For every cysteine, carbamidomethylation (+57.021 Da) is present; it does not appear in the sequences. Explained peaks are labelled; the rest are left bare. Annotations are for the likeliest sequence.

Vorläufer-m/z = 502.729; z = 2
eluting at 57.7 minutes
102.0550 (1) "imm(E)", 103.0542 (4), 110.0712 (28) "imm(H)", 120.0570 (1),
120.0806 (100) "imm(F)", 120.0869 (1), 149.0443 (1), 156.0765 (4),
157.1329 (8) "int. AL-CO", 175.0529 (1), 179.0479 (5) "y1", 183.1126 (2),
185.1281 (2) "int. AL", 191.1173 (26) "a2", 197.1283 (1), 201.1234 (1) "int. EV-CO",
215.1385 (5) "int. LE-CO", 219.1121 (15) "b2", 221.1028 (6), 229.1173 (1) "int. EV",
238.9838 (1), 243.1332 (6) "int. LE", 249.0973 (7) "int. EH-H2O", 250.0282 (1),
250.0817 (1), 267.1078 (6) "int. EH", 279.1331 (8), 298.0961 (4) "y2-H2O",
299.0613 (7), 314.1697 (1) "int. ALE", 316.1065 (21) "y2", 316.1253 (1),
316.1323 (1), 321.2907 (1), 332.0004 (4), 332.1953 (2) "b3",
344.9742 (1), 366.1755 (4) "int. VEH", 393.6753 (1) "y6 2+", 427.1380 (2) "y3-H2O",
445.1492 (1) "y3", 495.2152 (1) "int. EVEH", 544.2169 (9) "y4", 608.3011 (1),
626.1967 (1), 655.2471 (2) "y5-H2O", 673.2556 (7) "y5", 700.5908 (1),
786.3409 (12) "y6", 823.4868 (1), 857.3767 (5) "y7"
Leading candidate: FALEVEHC (confidence 0.99)
PTMs: only the fixed ones
Chemical formula: C44H65N11O14S
Calculated monoisotopic mass: 1003.4433 Da
Cleavages seen: 7 of 7
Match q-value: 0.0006
Protein match: UNC-52/Perlecan, putative (Bm8494, A0A4E9FES7)
Peptide ends: one end was not made by the enzyme
Residues the ladder does not order: none

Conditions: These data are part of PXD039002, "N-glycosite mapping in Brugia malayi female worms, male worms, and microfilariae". Sample: Brugia malayi. Sample details: material: whole worms; time: adult female; treatment: PNGase F deglycosylation in 18O water; extract: total tryptic peptides (no enrichment). Peptides were produced with trypsin as the protease. How were the spectra acquired? On Q Exactive, using HCD.